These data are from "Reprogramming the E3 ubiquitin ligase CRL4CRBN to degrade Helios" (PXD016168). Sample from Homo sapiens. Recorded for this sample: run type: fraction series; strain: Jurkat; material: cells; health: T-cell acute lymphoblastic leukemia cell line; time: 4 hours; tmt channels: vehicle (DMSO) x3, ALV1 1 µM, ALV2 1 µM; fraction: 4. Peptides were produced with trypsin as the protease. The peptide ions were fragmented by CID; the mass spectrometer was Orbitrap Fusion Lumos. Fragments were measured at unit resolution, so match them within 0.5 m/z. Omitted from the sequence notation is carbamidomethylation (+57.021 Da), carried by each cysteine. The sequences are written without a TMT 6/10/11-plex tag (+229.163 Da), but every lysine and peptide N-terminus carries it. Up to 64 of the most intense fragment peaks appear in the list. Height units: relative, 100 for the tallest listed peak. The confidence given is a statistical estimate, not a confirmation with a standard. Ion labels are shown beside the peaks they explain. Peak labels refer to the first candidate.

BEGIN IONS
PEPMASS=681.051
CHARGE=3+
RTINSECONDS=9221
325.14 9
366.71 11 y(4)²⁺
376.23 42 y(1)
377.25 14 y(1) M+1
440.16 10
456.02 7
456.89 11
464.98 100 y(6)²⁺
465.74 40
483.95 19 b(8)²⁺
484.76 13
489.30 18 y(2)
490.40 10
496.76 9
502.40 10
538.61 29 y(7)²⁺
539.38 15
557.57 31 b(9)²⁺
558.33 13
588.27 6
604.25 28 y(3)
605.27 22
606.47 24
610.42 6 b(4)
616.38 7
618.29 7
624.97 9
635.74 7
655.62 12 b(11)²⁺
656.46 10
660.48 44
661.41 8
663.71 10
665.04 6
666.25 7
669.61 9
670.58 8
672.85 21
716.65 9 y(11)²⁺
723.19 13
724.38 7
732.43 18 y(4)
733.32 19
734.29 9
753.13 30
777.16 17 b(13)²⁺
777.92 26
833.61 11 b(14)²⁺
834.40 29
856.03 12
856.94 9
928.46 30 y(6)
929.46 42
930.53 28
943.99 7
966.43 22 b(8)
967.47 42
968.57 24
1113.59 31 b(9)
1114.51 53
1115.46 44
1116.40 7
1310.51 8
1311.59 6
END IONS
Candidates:
* PGPELGGEFPVQDLK [0.99]
Modified residues: only the fixed ones | Formula: C88[13C]8H151N19[15N]2O27 | Intensity explained: 37% | Species: Homo sapiens | Residues the ladder does not order: P1-E4, L5-E8, P10-V11